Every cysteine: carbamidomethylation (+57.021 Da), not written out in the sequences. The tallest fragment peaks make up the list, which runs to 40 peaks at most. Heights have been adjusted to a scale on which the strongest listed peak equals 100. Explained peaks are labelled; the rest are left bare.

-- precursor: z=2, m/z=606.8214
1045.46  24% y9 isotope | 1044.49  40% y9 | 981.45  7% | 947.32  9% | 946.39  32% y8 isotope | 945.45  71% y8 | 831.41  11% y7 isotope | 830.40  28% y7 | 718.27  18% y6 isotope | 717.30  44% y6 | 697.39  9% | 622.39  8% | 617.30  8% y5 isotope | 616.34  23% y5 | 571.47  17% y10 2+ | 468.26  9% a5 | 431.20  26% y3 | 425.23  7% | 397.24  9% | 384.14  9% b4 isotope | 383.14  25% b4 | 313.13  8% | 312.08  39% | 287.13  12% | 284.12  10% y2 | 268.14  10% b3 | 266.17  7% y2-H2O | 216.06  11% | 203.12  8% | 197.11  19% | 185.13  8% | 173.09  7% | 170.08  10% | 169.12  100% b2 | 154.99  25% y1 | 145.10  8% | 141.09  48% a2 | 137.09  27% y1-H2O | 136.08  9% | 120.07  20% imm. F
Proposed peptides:
- APVDITGQFEK[+8.0142], probability 99%
Molecular formula: C48[13C]6H85N11[15N]2O18
Calculated monoisotopic mass: 1211.6278 Da
Error: +0.4 ppm
Species: Homo sapiens
Neutral mass: 1211.628 Da

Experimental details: Species of origin: Homo sapiens. The data come from Orbitrap Fusion. Fragment masses are of low resolution, good to about 0.5 m/z.